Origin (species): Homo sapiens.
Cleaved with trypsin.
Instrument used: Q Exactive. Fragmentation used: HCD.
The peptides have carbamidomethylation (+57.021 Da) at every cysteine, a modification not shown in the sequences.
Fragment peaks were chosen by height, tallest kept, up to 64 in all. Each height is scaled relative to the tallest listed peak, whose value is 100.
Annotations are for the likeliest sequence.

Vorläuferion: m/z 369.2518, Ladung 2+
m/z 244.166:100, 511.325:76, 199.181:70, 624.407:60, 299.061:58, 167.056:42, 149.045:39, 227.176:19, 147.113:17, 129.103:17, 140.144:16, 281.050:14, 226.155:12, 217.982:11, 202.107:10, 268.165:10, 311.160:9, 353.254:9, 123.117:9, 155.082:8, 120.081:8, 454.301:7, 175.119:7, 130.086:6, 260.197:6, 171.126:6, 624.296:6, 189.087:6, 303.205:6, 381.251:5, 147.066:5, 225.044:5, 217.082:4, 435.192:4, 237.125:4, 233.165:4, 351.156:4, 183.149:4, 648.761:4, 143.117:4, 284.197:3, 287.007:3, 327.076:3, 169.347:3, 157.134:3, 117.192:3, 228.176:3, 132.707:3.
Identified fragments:
147.11,y1 +K
244.17,y2 +P
454.30,y4 +PL
511.33,y5 +G
624.41,y6 +L
227.18,b2 +IL
284.20,b3 +G
381.25,b4 +P
129.10,y1-H2O
130.09,y1-NH3
226.16,y2-H2O
199.18,a2
353.25,a4
155.08,internal-GP
268.17,internal-LGP
Candidate peptides:
- ILGPLPK (firm, 98%)
Mods: none; Bond coverage: 6 of 6; Organism: Homo sapiens; Observed mass: 736.489 Da